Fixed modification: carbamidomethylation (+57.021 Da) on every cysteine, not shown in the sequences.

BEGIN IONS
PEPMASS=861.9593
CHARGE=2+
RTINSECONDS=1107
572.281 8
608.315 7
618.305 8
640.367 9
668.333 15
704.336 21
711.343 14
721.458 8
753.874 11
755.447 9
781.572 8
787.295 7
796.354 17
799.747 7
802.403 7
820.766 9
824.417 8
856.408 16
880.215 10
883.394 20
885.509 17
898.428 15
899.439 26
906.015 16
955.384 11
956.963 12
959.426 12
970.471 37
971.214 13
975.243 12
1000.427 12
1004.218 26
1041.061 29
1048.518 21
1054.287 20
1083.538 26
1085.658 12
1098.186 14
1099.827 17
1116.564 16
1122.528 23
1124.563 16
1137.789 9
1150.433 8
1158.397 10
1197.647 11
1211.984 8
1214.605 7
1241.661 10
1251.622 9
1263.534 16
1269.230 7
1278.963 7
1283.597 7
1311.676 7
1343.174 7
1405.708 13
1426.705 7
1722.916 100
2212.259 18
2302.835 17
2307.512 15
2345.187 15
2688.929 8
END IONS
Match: AIINDILAGMLDAGHAK (90%)
PTMs: none
Formula: C75H127N21O23S
Monoisotopic mass: 1721.9134 Da
Cleavages seen: 4 of 16
Species: Escherichia coli
Neutral mass: 1721.904 Da
Stretches of unproven order: A1-I6, G9-A13, G14-K17
Annotated peaks: {"b(6)": 640.367, "y(8)-H2O": 824.417, "y(9)": 899.439, "y(10)": 970.471, "b(13)": 1311.676, "prec": 1722.916}

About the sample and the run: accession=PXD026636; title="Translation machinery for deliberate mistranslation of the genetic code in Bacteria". Origin (species): Escherichia coli. Sample details: material: affinity-purified GFP-mCherry reporter protein; extract: trypsin and chymotrypsin digest. enzyme=trypsin. The experiment used timsTOF Pro as its mass spectrometer.